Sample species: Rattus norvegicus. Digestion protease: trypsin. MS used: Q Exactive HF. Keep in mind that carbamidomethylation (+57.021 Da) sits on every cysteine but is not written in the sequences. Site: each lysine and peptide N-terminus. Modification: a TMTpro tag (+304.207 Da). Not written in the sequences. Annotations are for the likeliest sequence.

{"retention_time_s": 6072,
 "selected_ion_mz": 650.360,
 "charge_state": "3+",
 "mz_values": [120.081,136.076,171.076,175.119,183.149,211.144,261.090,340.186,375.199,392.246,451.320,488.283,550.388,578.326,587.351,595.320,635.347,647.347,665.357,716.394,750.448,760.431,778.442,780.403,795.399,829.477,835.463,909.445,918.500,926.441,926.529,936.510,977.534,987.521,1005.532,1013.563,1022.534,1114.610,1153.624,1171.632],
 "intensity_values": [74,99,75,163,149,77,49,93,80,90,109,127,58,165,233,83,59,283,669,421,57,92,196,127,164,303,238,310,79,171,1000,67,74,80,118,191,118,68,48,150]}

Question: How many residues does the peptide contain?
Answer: A total of 15 residues.

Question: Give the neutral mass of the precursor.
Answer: Neutral mass = 3 × (m/z − 1.00728) = 1948.058 Da.

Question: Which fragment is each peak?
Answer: 175.119 -> y1 +R, 375.199 -> y3 +AE, 488.283 -> y4 +L, 587.351 -> y5 +V, 716.394 -> y6 +E, 829.477 -> y7 +L, 926.529 -> y8 +P, 1013.563 -> y9 +S, 1114.610 -> y10 +T, 1171.632 -> y11 +G, 392.246 -> b1 +S, 578.326 -> b2 +W, 665.357 -> b3 +S, 778.442 -> b4 +L, 835.463 -> b5 +G, 936.510 -> b6 +T, 1153.624 -> y11-H2O, 647.347 -> b3-H2O, 760.431 -> b4-H2O, 918.500 -> b6-H2O, 1005.532 -> b7-H2O, 750.448 -> a4, 183.149 -> internal PL-CO, 211.144 -> internal PL, 340.186 -> internal PLE

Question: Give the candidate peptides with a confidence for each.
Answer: SWSLGTSPLEVLAER
Probability: 0.99
Alternatives: none close
Likely also present: WSAMEIMEAYSVAR (3+), giving 595.320 -> y5, 780.403 -> b4, 795.399 -> y7, 909.445 -> b5, 926.441 -> y8, 1022.534 -> b6